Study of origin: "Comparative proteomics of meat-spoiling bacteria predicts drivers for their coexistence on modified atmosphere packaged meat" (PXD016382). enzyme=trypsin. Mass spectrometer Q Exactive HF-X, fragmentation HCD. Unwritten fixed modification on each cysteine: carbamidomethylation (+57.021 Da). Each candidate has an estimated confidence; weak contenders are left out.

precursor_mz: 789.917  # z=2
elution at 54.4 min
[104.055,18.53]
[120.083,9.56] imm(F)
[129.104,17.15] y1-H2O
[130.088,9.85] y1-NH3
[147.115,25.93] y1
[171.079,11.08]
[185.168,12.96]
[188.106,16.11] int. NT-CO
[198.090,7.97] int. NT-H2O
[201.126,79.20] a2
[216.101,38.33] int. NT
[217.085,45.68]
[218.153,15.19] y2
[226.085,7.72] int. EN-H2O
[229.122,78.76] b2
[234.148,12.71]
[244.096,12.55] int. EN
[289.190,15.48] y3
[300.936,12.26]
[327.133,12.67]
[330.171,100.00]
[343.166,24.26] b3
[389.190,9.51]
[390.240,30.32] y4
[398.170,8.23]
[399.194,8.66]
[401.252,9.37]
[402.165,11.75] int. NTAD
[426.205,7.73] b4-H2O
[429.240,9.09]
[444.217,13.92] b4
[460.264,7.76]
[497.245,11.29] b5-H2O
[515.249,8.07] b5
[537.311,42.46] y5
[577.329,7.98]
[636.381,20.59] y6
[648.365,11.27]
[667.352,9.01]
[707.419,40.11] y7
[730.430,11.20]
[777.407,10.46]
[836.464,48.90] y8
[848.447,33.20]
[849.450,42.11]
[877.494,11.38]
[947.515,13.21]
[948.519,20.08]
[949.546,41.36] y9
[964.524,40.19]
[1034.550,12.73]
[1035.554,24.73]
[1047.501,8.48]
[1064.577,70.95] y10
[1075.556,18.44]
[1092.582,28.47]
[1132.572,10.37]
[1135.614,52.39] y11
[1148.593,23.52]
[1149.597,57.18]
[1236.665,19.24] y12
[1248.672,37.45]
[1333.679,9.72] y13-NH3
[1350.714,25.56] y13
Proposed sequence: VENTADLEAVFTAAK (99%)
Mods: none | Calculated mass: 1577.7937 Da | Explained intensity: 53% | Bond coverage: 13 of 14 | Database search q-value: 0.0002 | Order taken from the database: V1-E2
Likely co-fragmented peptide: TDLVNSVAEATELSK [z=2] - b2 217.085, y2 234.148, b3 330.171, b4 429.240, y5 577.329, y6 648.365, y7 777.407, y8 848.447, y9 947.515, y10 1034.550, y11 1148.593